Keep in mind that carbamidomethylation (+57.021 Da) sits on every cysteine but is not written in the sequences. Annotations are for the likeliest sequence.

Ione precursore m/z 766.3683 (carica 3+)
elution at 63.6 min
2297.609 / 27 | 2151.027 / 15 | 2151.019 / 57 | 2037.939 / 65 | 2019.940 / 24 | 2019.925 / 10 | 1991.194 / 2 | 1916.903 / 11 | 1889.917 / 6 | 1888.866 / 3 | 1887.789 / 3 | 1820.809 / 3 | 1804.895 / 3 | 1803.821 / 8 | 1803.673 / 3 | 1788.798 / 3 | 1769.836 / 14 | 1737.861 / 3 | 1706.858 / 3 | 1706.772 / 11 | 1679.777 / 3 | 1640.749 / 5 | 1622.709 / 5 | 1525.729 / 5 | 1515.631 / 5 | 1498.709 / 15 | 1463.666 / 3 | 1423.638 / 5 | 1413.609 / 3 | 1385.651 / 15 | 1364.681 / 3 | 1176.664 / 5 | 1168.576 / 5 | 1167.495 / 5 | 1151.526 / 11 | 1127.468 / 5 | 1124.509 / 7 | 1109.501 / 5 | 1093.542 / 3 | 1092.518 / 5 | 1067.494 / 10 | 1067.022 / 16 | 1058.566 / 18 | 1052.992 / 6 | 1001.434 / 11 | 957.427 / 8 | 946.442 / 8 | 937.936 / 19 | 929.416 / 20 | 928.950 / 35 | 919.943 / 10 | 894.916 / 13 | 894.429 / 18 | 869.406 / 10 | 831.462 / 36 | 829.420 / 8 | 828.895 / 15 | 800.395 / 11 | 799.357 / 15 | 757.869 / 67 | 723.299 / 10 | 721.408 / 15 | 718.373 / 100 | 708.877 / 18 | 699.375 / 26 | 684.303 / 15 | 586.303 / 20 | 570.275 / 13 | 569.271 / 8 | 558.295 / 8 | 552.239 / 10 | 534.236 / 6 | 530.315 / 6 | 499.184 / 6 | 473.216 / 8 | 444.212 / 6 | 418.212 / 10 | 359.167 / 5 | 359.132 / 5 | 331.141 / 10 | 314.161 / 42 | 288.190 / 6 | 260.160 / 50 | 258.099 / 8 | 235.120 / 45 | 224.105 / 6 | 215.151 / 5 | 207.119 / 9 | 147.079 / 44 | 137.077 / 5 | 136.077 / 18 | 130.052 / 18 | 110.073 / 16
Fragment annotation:
110.073 immonium H
130.052 y1-NH3
136.077 immonium Y
147.079 y1
235.120 b2
260.160 y2
314.161 b3-H2O
570.275 b11-H2O^2
799.357 y7
800.395 b15^2
828.895 b16^2
894.429 b17^2
928.950 b18-H2O^2
929.416 b18-NH3^2
937.936 b18^2
1067.022 b20-H2O^2
1067.494 b20-NH3^2
1385.651 b13
1498.709 b14
1769.836 b17-H2O
2019.925 b19-H2O
2037.939 b19
2151.019 b20
Best match: HPPPPSTGDRDLDITGMSYIQ (confidence 90%)
Modifications: none
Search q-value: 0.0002
Measured neutral mass: 2296.083 Da
Order taken from the database: H1-P2, P3-D13

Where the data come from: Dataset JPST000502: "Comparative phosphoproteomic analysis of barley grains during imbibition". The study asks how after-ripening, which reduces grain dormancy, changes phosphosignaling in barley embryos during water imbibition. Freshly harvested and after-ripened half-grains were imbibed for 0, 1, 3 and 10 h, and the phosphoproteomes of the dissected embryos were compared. The proteins underwent trypsin digestion. The data come from TripleTOF 5600.